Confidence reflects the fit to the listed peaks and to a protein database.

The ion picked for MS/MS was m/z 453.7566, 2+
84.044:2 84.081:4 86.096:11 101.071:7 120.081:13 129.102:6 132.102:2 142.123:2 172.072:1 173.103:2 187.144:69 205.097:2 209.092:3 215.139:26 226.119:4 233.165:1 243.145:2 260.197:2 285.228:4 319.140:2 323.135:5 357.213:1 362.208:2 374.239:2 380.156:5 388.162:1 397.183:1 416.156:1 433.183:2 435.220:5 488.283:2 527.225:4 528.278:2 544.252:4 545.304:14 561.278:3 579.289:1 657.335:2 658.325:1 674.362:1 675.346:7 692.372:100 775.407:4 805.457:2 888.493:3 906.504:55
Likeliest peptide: TLFGNNKL
How sure: confident
PTMs: none
Chemical formula: C41H67N11O12
Cleavages seen: 7 of 7
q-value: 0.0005
Source protein: Nuclear pore complex protein Nup98-Nup96 (NUP98, P52948)
Species: Homo sapiens
Precursor neutral mass: 905.499 Da
Fragment ions: {"imm. K-NH3": 84.081, "imm. L/I": 86.096, "imm. F": 120.081, "y1": 132.102, "int. GN": 172.072, "a2": 187.144, "int. FG": 205.097, "b2": 215.139, "int. NK": 243.145, "y2": 260.197, "int. FGN": 319.140, "y3-NH3": 357.213, "b3": 362.208, "y3": 374.239, "int. FGNN": 433.183, "y4": 488.283, "y5-NH3": 528.278, "y5": 545.304, "y6-NH3": 675.346, "y6": 692.372, "b7": 775.407, "y7": 805.457, "parent": 906.504}

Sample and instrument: The sample analysed here came from Homo sapiens. Digestion protocol: none (no protease). Measured on Orbitrap Fusion.